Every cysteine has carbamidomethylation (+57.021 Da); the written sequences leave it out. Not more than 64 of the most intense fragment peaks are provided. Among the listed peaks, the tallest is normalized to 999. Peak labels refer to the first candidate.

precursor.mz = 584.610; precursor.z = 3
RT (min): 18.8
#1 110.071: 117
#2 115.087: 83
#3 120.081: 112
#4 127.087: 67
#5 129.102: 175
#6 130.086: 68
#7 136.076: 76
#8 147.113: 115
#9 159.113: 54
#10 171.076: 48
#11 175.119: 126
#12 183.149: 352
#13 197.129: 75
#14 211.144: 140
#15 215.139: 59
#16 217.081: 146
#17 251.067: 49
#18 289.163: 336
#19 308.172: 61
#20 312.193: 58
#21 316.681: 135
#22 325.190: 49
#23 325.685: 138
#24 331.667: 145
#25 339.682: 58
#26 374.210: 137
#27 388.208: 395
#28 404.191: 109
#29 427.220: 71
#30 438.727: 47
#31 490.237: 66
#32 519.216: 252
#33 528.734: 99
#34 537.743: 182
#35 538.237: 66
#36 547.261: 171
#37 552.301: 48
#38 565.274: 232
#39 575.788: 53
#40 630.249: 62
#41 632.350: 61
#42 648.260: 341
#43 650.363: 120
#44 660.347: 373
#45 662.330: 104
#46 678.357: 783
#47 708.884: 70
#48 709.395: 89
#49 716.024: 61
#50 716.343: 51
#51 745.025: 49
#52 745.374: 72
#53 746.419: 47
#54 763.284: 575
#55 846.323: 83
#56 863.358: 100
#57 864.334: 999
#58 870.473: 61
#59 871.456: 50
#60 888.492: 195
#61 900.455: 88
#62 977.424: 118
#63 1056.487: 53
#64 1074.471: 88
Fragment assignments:
- H immonium, 110.071
- y1, 175.119
- internal-IP-CO, 183.149
- internal-IP, 211.144
- a2, 215.139
- internal-TD, 217.081
- y2, 289.163
- internal-HGI, 308.172
- internal-PIT, 312.193
- b6++, 339.682
- b7++, 388.208
- y3, 404.191
- internal-PITD, 427.220
- b4-H2O, 490.237
- y4, 519.216
- y9-H2O++, 528.734
- y9++, 537.743
- b5-H2O, 547.261
- b5, 565.274
- y5-H2O, 630.249
- y5, 648.260
- a6, 650.363
- b6-H2O, 660.347
- b6, 678.357
- y6, 763.284
- y7-H2O, 846.323
- y7, 864.334
- b8, 888.492
- y8, 977.424
- y9, 1074.471
Likeliest peptide: ELQHGIPITDEN[+0.9840]DNR (0.98)
Modifications: deamidation on N12 | Molecular formula: C72H114N22O29 | Share of listed intensity explained: 71%

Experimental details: The sample was taken from Scophthalmus maximus. Conditions of this sample: material: liver lipid droplets; time: 48 hours post-injection; treatment: PBS injection (control). Protein digestion was performed with trypsin. Mass spectrometer Q Exactive HF, fragmentation HCD.